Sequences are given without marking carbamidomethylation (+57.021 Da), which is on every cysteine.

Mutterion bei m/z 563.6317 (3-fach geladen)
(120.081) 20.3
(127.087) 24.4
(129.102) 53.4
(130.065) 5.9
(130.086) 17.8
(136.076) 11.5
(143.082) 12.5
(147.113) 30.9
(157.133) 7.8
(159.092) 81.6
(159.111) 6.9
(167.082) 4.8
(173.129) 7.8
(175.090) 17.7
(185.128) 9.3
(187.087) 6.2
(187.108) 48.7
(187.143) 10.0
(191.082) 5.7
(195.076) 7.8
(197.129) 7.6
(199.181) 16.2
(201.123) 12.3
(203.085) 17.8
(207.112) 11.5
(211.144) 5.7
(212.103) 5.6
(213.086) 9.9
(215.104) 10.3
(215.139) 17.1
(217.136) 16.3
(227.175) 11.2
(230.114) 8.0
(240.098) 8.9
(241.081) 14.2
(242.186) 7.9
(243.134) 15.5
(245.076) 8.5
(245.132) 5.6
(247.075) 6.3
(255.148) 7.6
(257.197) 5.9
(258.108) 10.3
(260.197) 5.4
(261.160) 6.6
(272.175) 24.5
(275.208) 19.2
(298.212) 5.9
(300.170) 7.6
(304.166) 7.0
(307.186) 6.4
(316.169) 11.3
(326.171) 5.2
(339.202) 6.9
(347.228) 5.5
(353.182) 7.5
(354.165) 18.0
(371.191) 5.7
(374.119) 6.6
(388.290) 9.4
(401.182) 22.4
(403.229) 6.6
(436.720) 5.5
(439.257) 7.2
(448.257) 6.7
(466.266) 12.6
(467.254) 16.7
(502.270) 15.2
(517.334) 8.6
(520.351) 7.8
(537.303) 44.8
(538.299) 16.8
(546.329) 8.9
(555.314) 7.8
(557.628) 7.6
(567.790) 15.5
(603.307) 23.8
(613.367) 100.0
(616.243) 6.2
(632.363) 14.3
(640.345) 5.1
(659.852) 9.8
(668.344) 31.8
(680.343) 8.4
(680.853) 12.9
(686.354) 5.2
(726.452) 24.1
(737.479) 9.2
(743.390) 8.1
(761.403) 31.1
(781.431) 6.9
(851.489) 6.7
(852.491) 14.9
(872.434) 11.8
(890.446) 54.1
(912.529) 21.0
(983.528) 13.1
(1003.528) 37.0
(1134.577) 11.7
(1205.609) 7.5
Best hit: QELLAMLEEDELKK 99%
Mods: none; Molecular formula: C73H125N17O26S; Monoisotopic mass: 1687.8702 Da; Precursor mass error: +1.8 ppm; Explained intensity: 42%; Order not shown by the fragments: Q1-E2
Ions assigned: 129.102: y1-H2O, 130.086: y1-NH3, 147.113: y1, 230.114: a2, 240.098: b2-H2O, 241.081: b2-NH3, 257.197: y2-H2O, 258.108: b2, 275.208: y2, 298.212: int. LLA, 316.169: int. LAM, 353.182: b3-H2O, 354.165: b3-NH3, 371.191: b3, 374.119: int. EED, 388.290: y3, 436.720: y7-H2O++, 466.266: b4-H2O, 467.254: b4-NH3, 502.270: y8++, 517.334: y4, 537.303: b5-H2O, 555.314: b5, 557.628: precursor-H2O+++, 567.790: y9++, 603.307: y10++, 632.363: y5, 659.852: y11++, 668.344: b6-H2O, 686.354: b6, 743.390: y6-H2O, 761.403: y6, 781.431: b7-H2O, 872.434: y7-H2O, 890.446: y7, 1003.528: y8, 1134.577: y9, 1205.609: y10

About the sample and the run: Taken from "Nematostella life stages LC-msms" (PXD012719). This sample is of Nematostella vectensis origin. Protease: trypsin. Fragmentation: HCD; instrument: Q Exactive.